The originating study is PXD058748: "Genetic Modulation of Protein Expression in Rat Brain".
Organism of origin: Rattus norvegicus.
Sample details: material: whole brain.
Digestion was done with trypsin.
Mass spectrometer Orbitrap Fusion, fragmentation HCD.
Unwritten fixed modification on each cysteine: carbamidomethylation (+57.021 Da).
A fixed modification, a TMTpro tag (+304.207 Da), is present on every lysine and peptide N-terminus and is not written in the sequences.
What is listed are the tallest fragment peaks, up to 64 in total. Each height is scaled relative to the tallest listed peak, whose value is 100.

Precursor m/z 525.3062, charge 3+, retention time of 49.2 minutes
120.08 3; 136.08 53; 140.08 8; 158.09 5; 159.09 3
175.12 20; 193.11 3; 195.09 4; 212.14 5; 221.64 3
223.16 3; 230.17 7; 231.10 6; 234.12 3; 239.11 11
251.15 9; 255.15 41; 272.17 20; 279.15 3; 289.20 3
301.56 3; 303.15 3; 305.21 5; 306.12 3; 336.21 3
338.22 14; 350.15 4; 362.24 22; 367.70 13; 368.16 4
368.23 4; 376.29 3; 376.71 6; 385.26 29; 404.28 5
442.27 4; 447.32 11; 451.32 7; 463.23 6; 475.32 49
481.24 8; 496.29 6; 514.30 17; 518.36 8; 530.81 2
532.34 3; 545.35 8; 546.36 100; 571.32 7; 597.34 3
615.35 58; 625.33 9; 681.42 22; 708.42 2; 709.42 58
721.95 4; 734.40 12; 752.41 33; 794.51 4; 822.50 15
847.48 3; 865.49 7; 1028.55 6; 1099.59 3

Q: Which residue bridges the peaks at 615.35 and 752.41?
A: gap=137.06; residue=histidine (H); residue mass=137.06

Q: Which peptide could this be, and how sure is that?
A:
* GLAYLHTELPR: confident

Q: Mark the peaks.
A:
ion	m/z
immonium Y	136.08
y1-NH3	158.09
y1	175.12
internal-LH-CO	223.16
internal-TE	231.10
internal-HT	239.11
internal-LH	251.15
y2-NH3	255.15
y2	272.17
intact tag	305.21
internal-HTE-H2O	350.15
b1	362.24
y6-H2O^2+	367.70
internal-HTE	368.16
y3-NH3	368.23
y6^2+	376.71
y3	385.26
a2	447.32
b2	475.32
internal-LHTE	481.24
y4-H2O	496.29
y4	514.30
a3	518.36
b7^2+	530.81
b3	546.36
y5-H2O	597.34
y5	615.35
a4	681.42
b4	709.42
y6-H2O	734.40
y6	752.41
a5	794.51
b5	822.50
y7-H2O	847.48
y7	865.49
y8	1028.55
y9	1099.59

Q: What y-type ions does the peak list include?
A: y1, y2, y3, y4, y5, y6, y7, y8 and y9.

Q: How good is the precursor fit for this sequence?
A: The calculated m/z is 525.3056, so the error is +1.2 ppm.

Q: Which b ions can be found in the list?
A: b1, b2, b3, b4, b5 and b7.

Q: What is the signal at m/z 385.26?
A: You are looking at y3 at m/z 385.26, which corresponds to the last 3 residues (LPR), charge 1+.